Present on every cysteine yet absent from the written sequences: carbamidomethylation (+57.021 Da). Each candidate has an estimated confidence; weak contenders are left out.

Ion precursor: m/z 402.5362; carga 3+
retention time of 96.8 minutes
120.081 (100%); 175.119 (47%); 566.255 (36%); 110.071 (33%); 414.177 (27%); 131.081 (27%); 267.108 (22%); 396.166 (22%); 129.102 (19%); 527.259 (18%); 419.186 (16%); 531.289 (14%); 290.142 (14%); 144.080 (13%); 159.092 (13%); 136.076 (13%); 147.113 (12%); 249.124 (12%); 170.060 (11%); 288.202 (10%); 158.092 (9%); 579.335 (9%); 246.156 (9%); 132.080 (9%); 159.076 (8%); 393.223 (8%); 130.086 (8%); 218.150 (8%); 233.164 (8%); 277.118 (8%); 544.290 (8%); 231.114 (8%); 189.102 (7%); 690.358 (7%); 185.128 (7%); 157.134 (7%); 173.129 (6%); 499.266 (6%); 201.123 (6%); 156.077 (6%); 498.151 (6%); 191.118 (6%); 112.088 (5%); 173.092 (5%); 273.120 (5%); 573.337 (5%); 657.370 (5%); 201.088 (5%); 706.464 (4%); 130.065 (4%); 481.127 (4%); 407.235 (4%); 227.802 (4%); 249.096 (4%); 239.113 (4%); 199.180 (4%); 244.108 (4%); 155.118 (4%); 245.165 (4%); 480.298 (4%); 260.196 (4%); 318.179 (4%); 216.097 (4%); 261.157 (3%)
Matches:
- HEFLIFEDR (confident, 99%)
Monoisotopic mass: 1204.5877 Da
Mass error: -0.7 ppm
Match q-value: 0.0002
Organism: Mus musculus
Peaks accounted for:
120.081 (100%) [imm(F)]; 175.119 (47%) [y1]; 566.255 (36%) [y4]; 110.071 (33%) [imm(H)]; 414.177 (27%) [b3]; 131.081 (27%) [unknown]; 267.108 (22%) [b2]; 396.166 (22%) [b3-H2O]; 129.102 (19%) [unknown]; 527.259 (18%) [b4]; 419.186 (16%) [y3]; 531.289 (14%) [unknown]; 290.142 (14%) [y2]; 144.080 (13%) [unknown]; 159.092 (13%) [unknown]; 136.076 (13%) [unknown]; 147.113 (12%) [unknown]; 249.124 (12%) [EF-CO internal]; 170.060 (11%) [unknown]; 288.202 (10%) [unknown]; 158.092 (9%) [y1-NH3]; 579.335 (9%) [unknown]; 246.156 (9%) [unknown]; 132.080 (9%) [unknown]; 159.076 (8%) [unknown]; 393.223 (8%) [unknown]; 130.086 (8%) [unknown]; 218.150 (8%) [unknown]; 233.164 (8%) [FL-CO internal]; 277.118 (8%) [EF internal]; 544.290 (8%) [unknown]; 231.114 (8%) [unknown]; 189.102 (7%) [unknown]; 690.358 (7%) [unknown]; 185.128 (7%) [unknown]; 157.134 (7%) [unknown]; 173.129 (6%) [unknown]; 499.266 (6%) [a4]; 201.123 (6%) [unknown]; 156.077 (6%) [unknown]; 498.151 (6%) [unknown]; 191.118 (6%) [unknown]; 112.088 (5%) [imm(R-NH3)]; 173.092 (5%) [unknown]; 273.120 (5%) [y2-NH3]; 573.337 (5%) [unknown]; 657.370 (5%) [unknown]; 201.088 (5%) [unknown]; 706.464 (4%) [unknown]; 130.065 (4%) [unknown]; 481.127 (4%) [unknown]; 407.235 (4%) [unknown]; 227.802 (4%) [unknown]; 249.096 (4%) [b2-H2O]; 239.113 (4%) [a2]; 199.180 (4%) [unknown]; 244.108 (4%) [unknown]; 155.118 (4%) [unknown]; 245.165 (4%) [unknown]; 480.298 (4%) [unknown]; 260.196 (4%) [unknown]; 318.179 (4%) [unknown]; 216.097 (4%) [unknown]; 261.157 (3%) [FL internal]

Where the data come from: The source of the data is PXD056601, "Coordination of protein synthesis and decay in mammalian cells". The sample is from Mus musculus. Protease: trypsin. Instrument: Orbitrap Exploris 480 (fragmentation by HCD).